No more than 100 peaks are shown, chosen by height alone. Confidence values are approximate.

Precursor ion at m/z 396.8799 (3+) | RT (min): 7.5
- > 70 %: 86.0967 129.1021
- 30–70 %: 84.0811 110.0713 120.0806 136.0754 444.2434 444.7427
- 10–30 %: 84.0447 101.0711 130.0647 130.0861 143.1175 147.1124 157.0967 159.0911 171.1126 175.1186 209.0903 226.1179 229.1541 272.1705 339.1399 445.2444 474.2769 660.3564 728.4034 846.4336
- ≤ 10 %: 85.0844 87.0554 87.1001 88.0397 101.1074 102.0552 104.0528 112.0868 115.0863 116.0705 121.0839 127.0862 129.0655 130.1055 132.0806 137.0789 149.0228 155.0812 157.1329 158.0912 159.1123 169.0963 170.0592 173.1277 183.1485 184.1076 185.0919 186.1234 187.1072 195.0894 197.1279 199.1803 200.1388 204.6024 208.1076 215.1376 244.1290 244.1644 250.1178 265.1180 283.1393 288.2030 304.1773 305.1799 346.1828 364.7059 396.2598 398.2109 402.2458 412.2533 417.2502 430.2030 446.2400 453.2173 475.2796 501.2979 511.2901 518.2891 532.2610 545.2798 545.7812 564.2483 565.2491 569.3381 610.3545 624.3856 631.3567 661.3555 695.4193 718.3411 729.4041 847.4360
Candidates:
1. VDKWWGNRK | 90%
Elemental formula: C55H81N17O13; Bond coverage: 6 of 8; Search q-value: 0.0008; Protein: Large ribosomal subunit protein uL6 (RPL9, P32969); Residues: 57-65; Precursor neutral mass: 1187.618 Da; Stretches of unproven order: D2-K3, N7-R8
Fragment ions: 84.08 = imm. K-NH3 | 85.08 = imm. K-NH3 iso1 | 87.06 = imm. N | 88.04 = imm. D | 101.11 = imm. K | 112.09 = imm. R-NH3 | 129.10 = y1-H2O | 130.09 = y1-NH3 | 130.11 = y1-H2O iso1 | 147.11 = y1 | 159.09 = imm. W | 187.11 = a2 | 417.25 = y3 | 474.28 = y4 | 475.28 = y4 iso1 | 545.28 = y8(2+) | 545.78 = y8(2+) iso1 | 660.36 = y5 | 661.36 = y5 iso1 | 846.43 = y6 | 847.44 = y6 iso1

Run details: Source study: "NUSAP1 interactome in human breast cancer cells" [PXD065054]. Sample species: Homo sapiens. The enzyme used for digestion was trypsin. Peptides were fragmented with HCD and the spectra were recorded on Q Exactive HF.